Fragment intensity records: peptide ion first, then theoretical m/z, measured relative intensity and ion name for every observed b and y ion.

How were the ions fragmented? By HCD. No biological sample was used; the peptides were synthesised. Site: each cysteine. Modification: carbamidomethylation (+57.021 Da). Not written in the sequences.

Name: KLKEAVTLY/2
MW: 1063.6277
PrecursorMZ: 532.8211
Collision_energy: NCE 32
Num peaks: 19
182.081 999 y1+
242.186 70 b2+
250.166 6 b4++
285.684 9 b5++
295.165 509 y2+
335.218 16 b6++
370.281 72 b3+
385.742 96 b7++
396.213 39 y3+
442.284 119 b8++
499.324 48 b4+
566.318 13 y5+
570.361 183 b5+
669.429 349 b6+
695.361 15 y6+
770.477 655 b7+
823.456 54 y7+
883.561 245 b8+
936.540 29 y8+

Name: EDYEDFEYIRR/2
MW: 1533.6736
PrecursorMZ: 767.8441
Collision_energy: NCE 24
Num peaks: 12
175.119 81 y1+
408.140 36 b3+
442.243 410 y6++
499.756 101 y7++
564.278 16 y8++
607.367 61 y4+
645.809 999 y9++
652.210 48 b5+
703.323 144 y10++
883.478 59 y6+
928.321 16 b7+
1360.569 51 b10+

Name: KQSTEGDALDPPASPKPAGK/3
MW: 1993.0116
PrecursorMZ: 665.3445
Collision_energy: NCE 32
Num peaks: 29
147.113 24 y1+
204.134 26 y2+
275.171 9 y3+
342.706 9 y7++
344.193 11 b3+
372.224 85 y4+
373.669 13 b7++
378.224 7 y8++
409.188 20 b8++
426.751 170 y9++
445.241 16 b4+
475.277 999 y10++
500.319 10 y5+
523.243 24 b10++
532.790 31 y11++
571.770 12 b11++
574.283 32 b5+
597.372 76 y6+
631.305 14 b6+
684.404 55 y7+
746.332 82 b7+
755.441 61 y8+
817.369 186 b8+
852.494 252 y9+
930.453 55 b9+
933.466 8 y19++
949.547 215 y10+
1045.480 353 b10+
1064.573 27 y11+

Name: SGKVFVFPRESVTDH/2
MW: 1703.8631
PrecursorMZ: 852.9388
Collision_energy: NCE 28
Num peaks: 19
156.077 790 y1+
271.104 162 y2+
273.156 273 b3+
372.151 129 y3+
372.224 672 b4+
519.293 298 b5+
618.361 359 b6+
716.865 102 y12++
765.429 174 b7+
775.404 324 b14++
780.912 127 y13++
843.396 65 y7+
940.448 448 y8+
1087.517 694 y9+
1186.585 408 y10+
1333.654 999 y11+
1432.722 310 y12+
1434.774 86 b13+
1549.801 460 b14+

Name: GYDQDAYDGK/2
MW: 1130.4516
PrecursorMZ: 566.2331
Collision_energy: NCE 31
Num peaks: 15
147.113 56 y1+
204.134 506 y2+
221.092 493 b2+
277.134 6 y5++
319.161 469 y3+
336.119 208 b3+
398.677 17 y7++
456.191 23 y8++
482.225 339 y4+
537.722 27 y9++
553.262 420 y5+
579.205 20 b5+
668.289 639 y6+
796.347 283 y7+
911.374 999 y8+